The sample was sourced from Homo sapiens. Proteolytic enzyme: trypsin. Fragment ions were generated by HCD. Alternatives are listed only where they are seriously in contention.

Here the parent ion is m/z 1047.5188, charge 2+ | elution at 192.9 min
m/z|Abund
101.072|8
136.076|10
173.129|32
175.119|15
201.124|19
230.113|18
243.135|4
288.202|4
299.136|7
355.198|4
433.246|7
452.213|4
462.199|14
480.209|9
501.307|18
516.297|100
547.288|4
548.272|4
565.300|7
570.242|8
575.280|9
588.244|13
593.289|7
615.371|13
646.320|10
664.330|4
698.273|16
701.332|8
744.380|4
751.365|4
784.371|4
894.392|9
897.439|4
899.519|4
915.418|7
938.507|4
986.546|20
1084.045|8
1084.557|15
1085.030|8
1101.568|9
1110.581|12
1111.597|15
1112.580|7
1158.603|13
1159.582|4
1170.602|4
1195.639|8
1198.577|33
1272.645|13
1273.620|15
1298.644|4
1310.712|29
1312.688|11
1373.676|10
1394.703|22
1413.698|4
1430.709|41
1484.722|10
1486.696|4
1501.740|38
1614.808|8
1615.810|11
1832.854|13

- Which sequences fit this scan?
  ATGSYIAGTNGN(+0.98)SNGLVPMLR
Est. probability: 0.98

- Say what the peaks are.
  516.297	y4
1430.709	y14
1501.740	y15
986.546	y9
230.113	b3
1084.557	y10-NH3
175.119	y1
462.199	b5-H2O
1158.603	y11
1272.645	y12
615.371	y5
1615.810	y16 M+1
136.076	imm(Y)
646.320	b7-H2O
1373.676	y13
1484.722	y15-NH3
1101.568	y10
575.280	b6-H2O
480.209	b5
1614.808	y16
565.300	a6
593.289	b6
299.136	b4-H2O
1413.698	y14-NH3
899.519	y8
664.330	b7
452.213	a5
751.365	y15 2+
288.202	y2

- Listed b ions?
  b3, b5, b6 and b7.

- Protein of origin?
  Ribonucleoside-diphosphate reductase large subunit (RRM1, P23921), residues 257 to 277.